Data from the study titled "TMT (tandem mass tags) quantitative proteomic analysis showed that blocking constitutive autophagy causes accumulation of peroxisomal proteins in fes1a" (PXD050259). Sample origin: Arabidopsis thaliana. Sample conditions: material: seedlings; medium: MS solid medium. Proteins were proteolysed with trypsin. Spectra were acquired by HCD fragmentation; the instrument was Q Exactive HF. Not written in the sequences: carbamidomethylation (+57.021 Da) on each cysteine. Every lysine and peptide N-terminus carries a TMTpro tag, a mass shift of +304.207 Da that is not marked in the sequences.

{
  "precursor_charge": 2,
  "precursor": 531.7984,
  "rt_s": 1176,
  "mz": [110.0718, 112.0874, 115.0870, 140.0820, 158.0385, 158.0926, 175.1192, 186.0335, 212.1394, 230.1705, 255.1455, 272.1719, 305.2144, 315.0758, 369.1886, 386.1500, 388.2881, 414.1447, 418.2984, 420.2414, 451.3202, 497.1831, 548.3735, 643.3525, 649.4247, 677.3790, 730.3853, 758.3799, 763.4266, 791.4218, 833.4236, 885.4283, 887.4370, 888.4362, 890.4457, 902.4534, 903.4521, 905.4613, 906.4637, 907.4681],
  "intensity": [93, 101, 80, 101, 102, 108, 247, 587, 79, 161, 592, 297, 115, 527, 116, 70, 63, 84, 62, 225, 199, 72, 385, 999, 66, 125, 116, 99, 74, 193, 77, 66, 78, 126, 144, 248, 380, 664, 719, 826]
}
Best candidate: DISGNPR
Confidence: very likely, 95%
Mods: only the fixed ones; Formula: C38[13C]7H76N12[15N]2O15; Mass error: +3.0 ppm; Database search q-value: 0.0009; From protein: Heat shock 70 kDa protein 3 (HSP70-3, O65719); Residues the ladder does not order: I2-G4
Peak identities: imm. R-NH3 at 112.0874; y1-NH3 at 158.0926; y1 at 175.1192; y2-NH3 at 255.1455; y2 at 272.1719; cleaved tag at 305.2144; y3-NH3 at 369.1886; b1 at 420.2414; y6 at 643.3525; b4 at 677.3790; a5 at 763.4266; b5 at 791.4218